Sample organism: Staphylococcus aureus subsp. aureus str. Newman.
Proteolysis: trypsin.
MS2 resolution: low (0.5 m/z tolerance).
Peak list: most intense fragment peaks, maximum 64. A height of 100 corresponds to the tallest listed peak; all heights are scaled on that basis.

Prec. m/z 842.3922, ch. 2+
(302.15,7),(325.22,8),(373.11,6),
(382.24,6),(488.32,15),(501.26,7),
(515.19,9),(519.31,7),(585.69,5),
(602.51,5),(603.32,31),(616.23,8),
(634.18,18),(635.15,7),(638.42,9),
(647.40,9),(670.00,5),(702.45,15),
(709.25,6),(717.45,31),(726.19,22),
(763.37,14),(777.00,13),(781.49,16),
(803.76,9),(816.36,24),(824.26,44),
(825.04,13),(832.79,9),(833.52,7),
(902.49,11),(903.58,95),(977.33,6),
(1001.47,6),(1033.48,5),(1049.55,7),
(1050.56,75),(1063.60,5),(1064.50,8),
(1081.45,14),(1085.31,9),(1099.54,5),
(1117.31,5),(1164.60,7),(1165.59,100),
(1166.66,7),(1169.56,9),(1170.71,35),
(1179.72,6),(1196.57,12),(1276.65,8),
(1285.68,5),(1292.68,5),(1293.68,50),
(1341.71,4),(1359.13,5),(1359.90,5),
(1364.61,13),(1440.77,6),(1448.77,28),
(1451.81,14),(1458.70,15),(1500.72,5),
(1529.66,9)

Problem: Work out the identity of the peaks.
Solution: y3 = 325.22 | y4 = 488.32 | y5 = 603.32 | y6 = 702.45 | y7 = 816.36 | y8 = 903.58 | y9 = 1050.56 | y10 = 1165.59 | y11 = 1293.68 | y11 2+ = 647.40 | y12 = 1364.61 | y13 = 1451.81 | y14 2+ = 777.00 | b5 = 519.31 | b6 = 634.18 | b7 = 781.49 | b10 = 1081.45 | b11 = 1196.57 | b13 = 1458.70 | b14 = 1529.66 | y9-NH3 = 1033.48 | y11-NH3 = 1276.65 | y11-H2O 2+ = 638.42 | y13-H2O 2+ = 717.45 | b3-H2O = 302.15 | b4-H2O = 373.11 | b5-H2O = 501.26 | b6-H2O = 616.23 | b7-H2O = 763.37 | b10-H2O = 1063.60 | b10-NH3 = 1064.50 | b12-H2O = 1341.71 | b13-H2O = 1440.77 | precursor-H2O 2+ = 833.52 | b6 isotope = 635.15 | y10 isotope = 1166.66

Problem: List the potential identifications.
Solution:
1. MTSAQDFSNVDYVAK[Label:13C(6)15N(2)] (99%)

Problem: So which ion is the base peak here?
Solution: The ion at m/z 1165.59 is y10, corresponding to the last 10 residues (DFSNVDYVAK), charge 1+.